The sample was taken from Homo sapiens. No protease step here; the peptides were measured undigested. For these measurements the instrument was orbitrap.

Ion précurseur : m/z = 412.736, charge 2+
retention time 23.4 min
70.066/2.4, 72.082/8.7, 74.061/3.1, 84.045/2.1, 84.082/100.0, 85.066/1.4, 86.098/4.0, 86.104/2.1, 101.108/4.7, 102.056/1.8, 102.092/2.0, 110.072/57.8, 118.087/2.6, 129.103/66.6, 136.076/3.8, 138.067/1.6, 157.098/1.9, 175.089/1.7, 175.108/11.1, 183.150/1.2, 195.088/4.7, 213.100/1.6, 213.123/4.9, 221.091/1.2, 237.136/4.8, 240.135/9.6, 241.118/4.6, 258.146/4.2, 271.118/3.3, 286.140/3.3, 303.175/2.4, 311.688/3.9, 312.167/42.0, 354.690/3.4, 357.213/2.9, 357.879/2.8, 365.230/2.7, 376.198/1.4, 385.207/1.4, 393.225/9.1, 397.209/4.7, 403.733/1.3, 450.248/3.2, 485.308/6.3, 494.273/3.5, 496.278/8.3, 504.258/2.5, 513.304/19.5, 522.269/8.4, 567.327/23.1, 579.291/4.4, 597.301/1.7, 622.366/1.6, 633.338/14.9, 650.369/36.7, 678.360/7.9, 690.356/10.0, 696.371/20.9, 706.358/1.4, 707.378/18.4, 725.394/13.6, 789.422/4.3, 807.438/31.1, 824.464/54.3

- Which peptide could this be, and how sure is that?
  KEGVVHGV (firm)

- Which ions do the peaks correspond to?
  72.08 [Imm-V], 84.05 [Imm-E-H2O], 84.08 [Imm-K-NH3], 101.11 [a1], 102.06 [Imm-E], 110.07 [Imm-H], 118.09 [y1], 157.10 [y2-H2O], 175.11 [y2], 195.09 [internal HG], 237.14 [internal VH], 240.14 [b2-H2O], 241.12 [b2-NH3], 258.15 [b2], 286.14 [internal EGV], 312.17 [y3], 385.21 [internal EGVV], 393.23 [y4-H2O], 397.21 [b4-NH3], 403.73 [parent-H2O++], 485.31 [a5], 496.28 [b5-NH3], 513.30 [b5], 567.33 [y6], 622.37 [a6], 633.34 [b6-NH3], 650.37 [b6], 678.36 [y7-H2O], 690.36 [b7-NH3], 696.37 [y7], 707.38 [b7], 824.46 [parent]